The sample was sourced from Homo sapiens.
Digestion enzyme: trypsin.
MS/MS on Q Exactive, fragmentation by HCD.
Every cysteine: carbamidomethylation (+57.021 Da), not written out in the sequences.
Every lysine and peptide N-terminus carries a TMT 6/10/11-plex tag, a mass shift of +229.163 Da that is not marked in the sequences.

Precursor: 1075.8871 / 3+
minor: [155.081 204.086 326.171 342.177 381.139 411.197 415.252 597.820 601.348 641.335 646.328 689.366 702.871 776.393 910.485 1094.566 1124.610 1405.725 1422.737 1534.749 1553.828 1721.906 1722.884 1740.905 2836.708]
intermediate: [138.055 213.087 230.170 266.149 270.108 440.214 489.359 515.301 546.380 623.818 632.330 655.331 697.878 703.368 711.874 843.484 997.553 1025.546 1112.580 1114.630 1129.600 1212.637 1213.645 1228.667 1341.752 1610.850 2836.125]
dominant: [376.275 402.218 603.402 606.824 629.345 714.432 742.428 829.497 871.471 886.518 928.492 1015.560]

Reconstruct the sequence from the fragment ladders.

Given a precursor m/z of 1075.8871 and a charge of 3+, the neutral mass equals 3224.639 Da.

Beginning at water plus a proton (19.018), read the y ions from the C-terminus:
y1 376.275: +357.257 = K(+229.16)
y2 489.359: +113.084 = L/I
y3 546.380: +57.021 = G
y4 603.402: +57.022 = G
y6 829.497: +226.095 = a gap consistent with E + P
y7 886.518: +57.021 = G
y8 1015.560: +129.042 = E
y9 1114.630: +99.070 = V
y10 1228.667: +114.037 = N
y11 1341.752: +113.085 = L/I
y13 1553.828: +212.076 = a gap consistent with D + P
y14 1610.850: +57.022 = G
Last y -> MH+ (whole peptide): 1614.80 = a gap, left open

b ladder, read from the N-terminal end, beginning with a proton (1.007):
b2 402.218: +401.211 = a gap consistent with D + G, after taking off the terminal +229.16
b3 515.301: +113.083 = L/I
b4 629.345: +114.044 = N
b5 742.428: +113.083 = L/I
b6 871.471: +129.043 = E
b7 928.492: +57.021 = G
b8 1025.546: +97.054 = P
b9 1112.580: +87.034 = S

Between the cleavages of b 1112.580 and y 1610.850, by the precursor mass: 503.22 = a gap, left open

Reading, N- to C-terminus: <gap 401.211>LNLEGPS<gap 503.22>G<gap 212.076>LNVEG<gap 226.095>GGLK (unresolved stretches are given as masses). Each L may be isoleucine.

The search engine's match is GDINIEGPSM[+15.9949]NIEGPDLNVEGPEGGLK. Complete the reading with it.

[+229.1629]-GD accounts for the 401.211 gap (calc. 401.211).
M[+15.9949]NIE accounts for the 503.22 gap (calc. 503.205).
PD accounts for the 212.076 gap (calc. 212.080).
PE accounts for the 226.095 gap (calc. 226.095).
Total: 3224.628 Da calculated, 3224.639 Da from the precursor.

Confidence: confident
Peak labels: {"internal GP": 155.08, "internal PD": 213.09, "tag ion": 230.17, "internal GPD": 270.11, "internal PDL": 326.17, "y1": 376.28, "b2": 402.22, "y6++": 415.25, "internal PDLN": 440.21, "y2": 489.36, "b3": 515.30, "y3": 546.38, "a4": 601.35, "y4": 603.40, "b4": 629.35, "y5-H2O": 714.43, "b5": 742.43, "y6": 829.50, "b6": 871.47, "y7": 886.52, "b7-H2O": 910.49, "b7": 928.49, "y8-H2O": 997.55, "y8": 1015.56, "b8": 1025.55, "b9-H2O": 1094.57, "b9": 1112.58, "y9": 1114.63, "y10": 1228.67, "y11": 1341.75, "b12-CH4SO": 1422.74, "y13": 1553.83, "y14": 1610.85, "y15-NH3": 1722.88}